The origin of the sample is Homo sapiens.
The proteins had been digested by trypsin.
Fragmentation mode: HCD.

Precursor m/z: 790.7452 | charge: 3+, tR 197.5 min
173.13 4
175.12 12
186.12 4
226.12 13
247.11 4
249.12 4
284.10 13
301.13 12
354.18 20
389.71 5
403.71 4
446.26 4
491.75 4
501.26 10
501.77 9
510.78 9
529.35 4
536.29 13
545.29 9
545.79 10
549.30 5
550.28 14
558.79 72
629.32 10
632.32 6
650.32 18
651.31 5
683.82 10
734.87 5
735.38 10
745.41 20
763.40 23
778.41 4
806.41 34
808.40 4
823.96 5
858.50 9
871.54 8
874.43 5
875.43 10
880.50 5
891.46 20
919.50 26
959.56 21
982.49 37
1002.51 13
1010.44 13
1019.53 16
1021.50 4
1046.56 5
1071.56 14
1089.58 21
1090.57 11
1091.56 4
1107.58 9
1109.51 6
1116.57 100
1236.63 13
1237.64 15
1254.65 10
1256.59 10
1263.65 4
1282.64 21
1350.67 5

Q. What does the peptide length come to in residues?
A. A total of 20 residues.

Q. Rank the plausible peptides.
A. LELHQNALTSFPQQLC[+57.0215]ETLK [99%]

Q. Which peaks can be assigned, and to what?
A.
226.12 internal PQ
354.18 internal PQQ
403.71 b7(2+)
501.26 y8-H2O(2+)
501.77 b9-H2O(2+)
510.78 b9(2+)
545.29 b10-H2O(2+)
545.79 b10-NH3(2+)
550.28 y9-NH3(2+)
558.79 y9(2+)
632.32 y10(2+)
650.32 y5
735.38 b6
763.40 y6
806.41 b7
874.43 y7-NH3
891.46 y7
919.50 b8
1019.53 y8
1089.58 b10-H2O
1107.58 b10
1116.57 y9
1236.63 b11-H2O
1237.64 b11-H2O M+1
1254.65 b11
1263.65 y10
1350.67 y11

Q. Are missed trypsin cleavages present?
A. None were missed.

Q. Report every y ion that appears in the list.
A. y5, y6, y7, y8, y9, y10 and y11.

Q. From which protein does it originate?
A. Leucine-rich repeat serine/threonine-protein kinase 2 (LRRK2, Q5S007), residues 1016 to 1035.